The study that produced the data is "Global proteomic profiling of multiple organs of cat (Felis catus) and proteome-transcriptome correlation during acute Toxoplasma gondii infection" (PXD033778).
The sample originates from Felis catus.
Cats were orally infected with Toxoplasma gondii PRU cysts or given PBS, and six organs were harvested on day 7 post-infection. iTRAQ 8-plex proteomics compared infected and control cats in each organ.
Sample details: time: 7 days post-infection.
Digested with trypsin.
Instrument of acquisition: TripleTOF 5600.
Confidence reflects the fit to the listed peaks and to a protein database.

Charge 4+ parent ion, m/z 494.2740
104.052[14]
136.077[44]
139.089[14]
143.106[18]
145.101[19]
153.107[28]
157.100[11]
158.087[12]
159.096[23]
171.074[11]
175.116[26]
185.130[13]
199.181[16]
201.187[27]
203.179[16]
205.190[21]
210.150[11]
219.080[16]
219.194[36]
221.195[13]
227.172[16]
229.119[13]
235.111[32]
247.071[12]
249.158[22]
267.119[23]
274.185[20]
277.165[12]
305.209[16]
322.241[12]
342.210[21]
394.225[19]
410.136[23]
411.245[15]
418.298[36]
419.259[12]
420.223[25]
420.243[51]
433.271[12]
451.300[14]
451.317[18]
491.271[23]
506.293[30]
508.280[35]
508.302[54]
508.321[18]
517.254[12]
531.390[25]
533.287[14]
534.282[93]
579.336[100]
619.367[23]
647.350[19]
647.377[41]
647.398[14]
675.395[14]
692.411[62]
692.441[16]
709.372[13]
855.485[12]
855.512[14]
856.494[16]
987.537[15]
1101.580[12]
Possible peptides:
1. (itraq8)-DNLLLDMYLAPHVR | 0.99
Molecular formula: C82[13C]7H144N23[15N]O24S; Intensity explained: 51%; Backbone bonds with an ion: 10 of 13; Species: Felis catus
Fragment ions: 175.116 y1 | 274.185 y2 | 411.245 y3 | 508.302 y4 | 579.336 y5 | 692.411 y6 | 855.485 y7 | 420.243 b1 | 534.282 b2 | 647.377 b3 | 394.225 y3-NH3 | 491.271 y4-NH3 | 675.395 y6-NH3 | 517.254 b2-NH3 | 855.512 b5-H2O | 856.494 b5-NH3 | 1101.580 b7-H2O | 506.293 a2 | 619.367 a3 | 987.537 p²⁺ | 185.130 internal LA | 229.119 internal LD | 410.136 internal DMY | 104.052 imm. M | 136.077 imm. Y